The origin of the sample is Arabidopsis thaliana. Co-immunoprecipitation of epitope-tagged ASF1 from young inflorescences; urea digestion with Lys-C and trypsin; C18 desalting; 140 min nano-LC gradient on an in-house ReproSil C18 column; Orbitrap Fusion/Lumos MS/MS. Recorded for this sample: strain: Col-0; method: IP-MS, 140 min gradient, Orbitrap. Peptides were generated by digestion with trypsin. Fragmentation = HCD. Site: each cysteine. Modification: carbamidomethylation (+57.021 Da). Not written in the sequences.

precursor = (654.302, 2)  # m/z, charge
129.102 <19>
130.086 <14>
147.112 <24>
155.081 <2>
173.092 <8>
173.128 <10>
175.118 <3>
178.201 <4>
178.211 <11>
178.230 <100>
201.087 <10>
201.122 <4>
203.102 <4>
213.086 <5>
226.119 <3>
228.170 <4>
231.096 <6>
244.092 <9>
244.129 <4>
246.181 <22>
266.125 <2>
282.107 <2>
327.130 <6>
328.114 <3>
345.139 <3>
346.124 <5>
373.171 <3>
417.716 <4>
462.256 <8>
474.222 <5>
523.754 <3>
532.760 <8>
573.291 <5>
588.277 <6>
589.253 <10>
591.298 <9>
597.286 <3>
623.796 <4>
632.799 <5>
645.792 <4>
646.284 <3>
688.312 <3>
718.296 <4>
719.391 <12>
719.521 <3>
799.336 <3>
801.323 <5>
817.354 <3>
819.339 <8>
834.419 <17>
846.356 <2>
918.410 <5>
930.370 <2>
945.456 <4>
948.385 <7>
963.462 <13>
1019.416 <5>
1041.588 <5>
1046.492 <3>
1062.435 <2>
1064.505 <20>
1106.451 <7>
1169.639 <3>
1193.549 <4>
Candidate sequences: {"[Carbamyl]-AETEDKESEVK": "85%"}
Modifications: carbamylation on the N-terminus
Share of listed intensity explained: 52%
Bonds covered: 9 of 10
Order taken from the database: S8-E9
Peak labels: 147.112 -> y1, 246.181 -> y2, 1064.505 -> y9, 129.102 -> y1-H2O, 834.419 -> y7, 130.086 -> y1-NH3, 963.462 -> y8, 719.391 -> y6, 244.092 -> b2, 591.298 -> y5, 532.760 -> y9++, 462.256 -> y4, 327.130 -> b3-H2O, 588.277 -> y10-H2O++, 231.096 -> int(ET), 346.124 -> int(TED), 573.291 -> y5-H2O, 213.086 -> int(ET-H2O), 474.222 -> int(TEDK), 945.456 -> y8-H2O, 1193.549 -> y10, 417.716 -> y7++, 645.792 -> precursor-NH3++, 244.129 -> int(DK), 203.102 -> int(ET-CO), 228.170 -> y2-H2O, 523.754 -> y9-H2O++, 373.171 -> int(EDK), 345.139 -> b3, 597.286 -> y10++, 1046.492 -> y9-H2O, 328.114 -> int(TED-H2O), 1062.435 -> b9, 846.356 -> b7